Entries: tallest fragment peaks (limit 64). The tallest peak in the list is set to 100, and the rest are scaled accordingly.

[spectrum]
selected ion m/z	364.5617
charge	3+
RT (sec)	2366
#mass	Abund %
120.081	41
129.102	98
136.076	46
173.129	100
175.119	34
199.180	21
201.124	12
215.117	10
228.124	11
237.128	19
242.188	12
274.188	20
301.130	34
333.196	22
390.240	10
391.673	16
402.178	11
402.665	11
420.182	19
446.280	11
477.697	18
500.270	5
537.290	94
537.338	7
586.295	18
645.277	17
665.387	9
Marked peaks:
| m/z | ion |
|---|---|
| 175.119 | y1 +R |
| 537.290 | y4 +PHQ |
| 665.387 | y5 +K |
| 333.196 | y5 2+ |
| 446.280 | y7 2+ +LL |
| 201.124 | b2 +SL |
| 173.129 | a2 |
Proposed sequence: SLLLKPHQR
Confidence: 98%
Modified residues: none | Monoisotopic mass: 1090.6611 Da | Matched intensity: 39% | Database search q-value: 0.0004 | Observed mass: 1090.663 Da | Order taken from the database: S1-L2, P6-Q8

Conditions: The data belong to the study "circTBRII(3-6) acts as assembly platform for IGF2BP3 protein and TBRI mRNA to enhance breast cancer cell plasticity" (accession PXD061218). The biological material was derived from Homo sapiens. Enzyme: trypsin. Recorded with HCD fragmentation (instrument: Orbitrap Exploris 480).